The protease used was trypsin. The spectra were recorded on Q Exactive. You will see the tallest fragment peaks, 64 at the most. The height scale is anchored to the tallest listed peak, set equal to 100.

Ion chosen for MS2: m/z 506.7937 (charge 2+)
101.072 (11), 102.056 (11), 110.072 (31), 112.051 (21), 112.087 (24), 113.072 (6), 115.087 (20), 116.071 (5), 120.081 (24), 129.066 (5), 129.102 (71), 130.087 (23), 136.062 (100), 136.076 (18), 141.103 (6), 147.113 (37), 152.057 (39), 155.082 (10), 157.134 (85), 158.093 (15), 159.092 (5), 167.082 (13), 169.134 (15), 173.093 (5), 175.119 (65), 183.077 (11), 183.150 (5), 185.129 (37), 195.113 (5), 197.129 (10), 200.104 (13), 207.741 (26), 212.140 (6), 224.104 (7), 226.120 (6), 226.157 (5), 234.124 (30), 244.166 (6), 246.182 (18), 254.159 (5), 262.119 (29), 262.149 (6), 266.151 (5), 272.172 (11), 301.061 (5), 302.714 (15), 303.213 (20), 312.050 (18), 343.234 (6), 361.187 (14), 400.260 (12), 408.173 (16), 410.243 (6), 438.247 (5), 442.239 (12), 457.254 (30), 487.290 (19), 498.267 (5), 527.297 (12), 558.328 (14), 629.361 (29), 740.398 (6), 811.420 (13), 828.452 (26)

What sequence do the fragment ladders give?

The 2+ precursor at m/z 506.7937 corresponds to a neutral mass of 1011.573 Da.

The y series goes from the C-terminus, and its starting value is water plus a proton (19.018):
y1 147.113: +128.095 = K
y2 246.182: +99.069 = V
y3 343.234: +97.052 = P
y4 400.260: +57.026 = G
y5 487.290: +87.030 = S
y6 558.328: +71.038 = A
y7 629.361: +71.033 = A
y9 828.452: +199.091 = maybe A + Q; order not shown
The whole peptide (MH+) lies 184.13 above the last y ion, matching maybe A + L/I; order not shown

Putting the steps together: <gap 184.13><gap 199.091>AASGPVK. This is not a full sequence.

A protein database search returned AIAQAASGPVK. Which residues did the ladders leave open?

184.13 = AI (calculated 184.121)
199.091 = AQ (calculated 199.096)
Peptide mass: 1011.571 Da (calculated).

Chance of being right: 99%
Annotation: a2+ 157.134, y1-H2O+ 129.102, b2+ 185.129, y1+ 147.113, y7+ 629.361, y9+ 828.452, y1-NH3+ 130.087, y5+ 487.290, y2+ 246.182, y6+ 558.328, y9-NH3+ 811.420, y4+ 400.260, imm. Q 101.072, y3+ 343.234, y8-NH3+ 740.398